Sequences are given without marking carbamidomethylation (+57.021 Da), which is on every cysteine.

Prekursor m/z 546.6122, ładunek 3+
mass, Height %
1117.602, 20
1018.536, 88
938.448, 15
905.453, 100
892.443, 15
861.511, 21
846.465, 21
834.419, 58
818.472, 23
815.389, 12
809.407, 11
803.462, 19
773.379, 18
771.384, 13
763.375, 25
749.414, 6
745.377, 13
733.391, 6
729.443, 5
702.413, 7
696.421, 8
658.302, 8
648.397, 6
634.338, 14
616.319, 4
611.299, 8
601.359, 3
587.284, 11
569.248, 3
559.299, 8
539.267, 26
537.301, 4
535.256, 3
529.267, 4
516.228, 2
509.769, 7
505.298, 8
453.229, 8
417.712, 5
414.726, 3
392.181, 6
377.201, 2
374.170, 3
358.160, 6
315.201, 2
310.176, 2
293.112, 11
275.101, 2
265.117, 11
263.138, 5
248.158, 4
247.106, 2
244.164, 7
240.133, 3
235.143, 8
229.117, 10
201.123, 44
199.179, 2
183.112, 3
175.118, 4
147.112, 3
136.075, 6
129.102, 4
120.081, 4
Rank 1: DLEYVLAAEEKETK (prob. 99%)
Molecular formula: C72H116N16O27; Calculated mass: 1636.8196 Da; Precursor mass error: -2.9 ppm; Bonds covered: 12 of 13; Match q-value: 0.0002; Source protein: Obg-like ATPase homolog (PPAR00522_LOCUS8936, A0A7S0UYI7); Location: 158-171; Neutral mass: 1636.815 Da
Annotated peaks:
y8 905.45
y9 1018.54
y7 834.42
a2 201.12
y6 763.38
y10 1117.60
y5 634.34
y6-H2O 745.38
internal EY-CO 265.12
internal EY 293.11
b2 229.12
y4 505.30
y8 2+ 453.23
y10 2+ 559.30
internal YV-CO 235.14
y9 2+ 509.77
internal EYV 392.18
imm Y 136.08
b3 358.16
y7 2+ 417.71
internal YV 263.14
y1-H2O 129.10
y5-H2O 616.32
y2 248.16
y1 147.11
internal EYV-H2O 374.17
internal EEKE 516.23
y3 377.20
internal EY-H2O 275.10

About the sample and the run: The sample derives from Polytomella sp. SAG 198.80. Experimental condition: strain: SAG 198.80; material: cells; medium: HBP medium with butyrate (1 gC/L); time: exponential growth phase. Digestion protease: trypsin. The instrument was Q Exactive HF.